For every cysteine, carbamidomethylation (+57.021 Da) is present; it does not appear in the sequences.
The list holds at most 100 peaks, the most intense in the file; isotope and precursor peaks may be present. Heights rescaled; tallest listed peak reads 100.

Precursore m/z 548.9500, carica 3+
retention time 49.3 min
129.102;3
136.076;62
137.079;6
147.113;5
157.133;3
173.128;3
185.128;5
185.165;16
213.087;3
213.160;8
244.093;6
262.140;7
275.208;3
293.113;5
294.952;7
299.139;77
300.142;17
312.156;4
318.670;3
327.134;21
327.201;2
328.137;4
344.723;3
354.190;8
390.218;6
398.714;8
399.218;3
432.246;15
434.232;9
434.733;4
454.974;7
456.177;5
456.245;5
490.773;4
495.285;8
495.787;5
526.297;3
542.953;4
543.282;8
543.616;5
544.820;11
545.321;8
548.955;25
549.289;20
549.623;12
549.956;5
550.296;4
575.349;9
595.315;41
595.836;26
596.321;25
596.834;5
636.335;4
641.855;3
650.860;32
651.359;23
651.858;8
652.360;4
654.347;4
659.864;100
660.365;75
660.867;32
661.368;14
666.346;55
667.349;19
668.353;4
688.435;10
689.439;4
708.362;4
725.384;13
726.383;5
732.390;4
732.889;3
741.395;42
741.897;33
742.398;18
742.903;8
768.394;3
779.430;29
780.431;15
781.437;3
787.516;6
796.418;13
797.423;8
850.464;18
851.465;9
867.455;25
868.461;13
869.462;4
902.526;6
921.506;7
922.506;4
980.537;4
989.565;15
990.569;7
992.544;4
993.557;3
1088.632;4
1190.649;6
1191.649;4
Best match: YYETVSDVLNSVKK - 90%
Elemental formula: C74H117N17O25 | Precursor mass error: -7.6 ppm | Share of listed intensity explained: 61% | Backbone bonds with an ion: 10 of 13 | Source protein: Conserved oligomeric Golgi complex subunit 2 (COG2, Q14746) | Residues: 646-659 | Species: Homo sapiens | Observed mass: 1643.828 Da | Order not fixed by the main ion series: D7-V8, N10-V12
Explained peaks: 129.10 y1-H2O | 136.08 imm Y | 137.08 imm Y M+1 | 147.11 y1 | 185.17 internal-VL-CO | 213.16 internal-VL | 275.21 y2 | 293.11 internal-YE | 299.14 a2 | 300.14 a2 M+1 | 327.13 b2 | 327.20 internal-VLN | 328.14 b2 M+1 | 344.72 y6^2 | 456.18 b3 | 495.29 y9^2 | 495.79 y9^2 M+1 | 542.95 precursor-H2O^3 | 543.28 precursor-NH3^3 | 543.62 precursor-NH3^3 M+1 | 544.82 y10^2 | 545.32 y10^2 M+1 | 548.96 precursor^3 | 549.29 precursor^3 M+1 | 549.62 precursor^3 M+2 | 549.96 precursor^3 M+3 | 575.35 y5 | 650.86 y12-H2O^2 | 651.36 y12-H2O^2 M+1 | 651.86 y12-H2O^2 M+2 | 652.36 y12-H2O^2 M+3 | 659.86 y12^2 | 660.37 y12^2 M+1 | 660.87 y12^2 M+2 | 661.37 y12^2 M+3 | 688.44 y6 | 689.44 y6 M+1 | 732.39 y13-H2O^2 | 732.89 y13-H2O^2 M+1 | 741.40 y13^2 | 741.90 y13^2 M+1 | 742.40 y13^2 M+2 | 742.90 y13^2 M+3 | 902.53 y8 | 989.57 y9 | 990.57 y9 M+1 | 1088.63 y10

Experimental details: Organism: Homo sapiens. The protease here was trypsin. Fragmentation method: HCD.